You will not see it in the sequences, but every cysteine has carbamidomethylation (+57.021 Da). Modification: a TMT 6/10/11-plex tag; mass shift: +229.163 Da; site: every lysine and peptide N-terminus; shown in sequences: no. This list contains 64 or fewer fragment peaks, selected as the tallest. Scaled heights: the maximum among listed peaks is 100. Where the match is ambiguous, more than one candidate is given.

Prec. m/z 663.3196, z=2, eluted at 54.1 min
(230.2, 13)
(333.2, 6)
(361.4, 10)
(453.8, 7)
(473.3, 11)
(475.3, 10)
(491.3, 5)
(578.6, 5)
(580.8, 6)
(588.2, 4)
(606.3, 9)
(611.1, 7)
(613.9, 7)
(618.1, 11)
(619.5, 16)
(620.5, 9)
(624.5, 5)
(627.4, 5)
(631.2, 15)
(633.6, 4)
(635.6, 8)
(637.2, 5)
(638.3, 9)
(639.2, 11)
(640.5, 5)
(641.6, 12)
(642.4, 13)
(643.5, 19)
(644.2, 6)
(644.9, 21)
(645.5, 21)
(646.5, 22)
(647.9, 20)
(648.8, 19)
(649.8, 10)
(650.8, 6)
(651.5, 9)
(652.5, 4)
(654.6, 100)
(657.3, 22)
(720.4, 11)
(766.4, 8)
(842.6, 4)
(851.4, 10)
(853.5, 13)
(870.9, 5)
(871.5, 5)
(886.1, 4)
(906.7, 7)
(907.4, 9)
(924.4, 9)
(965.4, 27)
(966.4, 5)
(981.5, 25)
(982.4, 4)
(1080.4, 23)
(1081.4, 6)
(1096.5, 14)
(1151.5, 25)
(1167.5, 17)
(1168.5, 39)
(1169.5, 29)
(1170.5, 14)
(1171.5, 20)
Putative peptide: MNMCSAGVAR - high
Mods: only the fixed ones
Elemental formula: C49[13C]4H93N16[15N]O16S3
Error: -0.5 ppm
Matched intensity: 37%
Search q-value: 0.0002
Source protein: Methionine synthase (MTR, Q99707)
Location: 117-126
Marked peaks:
(230.2, 13) (n/a)
(333.2, 6) (a1)
(361.4, 10) (b1)
(453.8, 7) (n/a)
(473.3, 11) (y5)
(475.3, 10) (b2)
(491.3, 5) (n/a)
(578.6, 5) (n/a)
(580.8, 6) (n/a)
(588.2, 4) (b3-18)
(606.3, 9) (b3)
(611.1, 7) (n/a)
(613.9, 7) (n/a)
(618.1, 11) (n/a)
(619.5, 16) (n/a)
(620.5, 9) (n/a)
(624.5, 5) (n/a)
(627.4, 5) (n/a)
(631.2, 15) (n/a)
(633.6, 4) (n/a)
(635.6, 8) (n/a)
(637.2, 5) (n/a)
(638.3, 9) (n/a)
(639.2, 11) (n/a)
(640.5, 5) (n/a)
(641.6, 12) (n/a)
(642.4, 13) (n/a)
(643.5, 19) (n/a)
(644.2, 6) (n/a)
(644.9, 21) (n/a)
(645.5, 21) (n/a)
(646.5, 22) (n/a)
(647.9, 20) (n/a)
(648.8, 19) (n/a)
(649.8, 10) (n/a)
(650.8, 6) (n/a)
(651.5, 9) (n/a)
(652.5, 4) (n/a)
(654.6, 100) (p-18^2)
(657.3, 22) (n/a)
(720.4, 11) (y7)
(766.4, 8) (b4)
(842.6, 4) (n/a)
(851.4, 10) (y8)
(853.5, 13) (n/a)
(870.9, 5) (n/a)
(871.5, 5) (n/a)
(886.1, 4) (n/a)
(906.7, 7) (n/a)
(907.4, 9) (b6-17)
(924.4, 9) (b6)
(965.4, 27) (y9)
(966.4, 5) (y9+i)
(981.5, 25) (b7)
(982.4, 4) (b7+i)
(1080.4, 23) (b8)
(1081.4, 6) (b8+i)
(1096.5, 14) (n/a)
(1151.5, 25) (b9)
(1167.5, 17) (n/a)
(1168.5, 39) (n/a)
(1169.5, 29) (n/a)
(1170.5, 14) (n/a)
(1171.5, 20) (n/a)

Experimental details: Material from Homo sapiens was analysed. Enzyme: trypsin. The mass spectrometer used was Orbitrap Fusion Lumos, with CID as the fragmentation method. Fragment masses are of low resolution, good to about 0.5 m/z.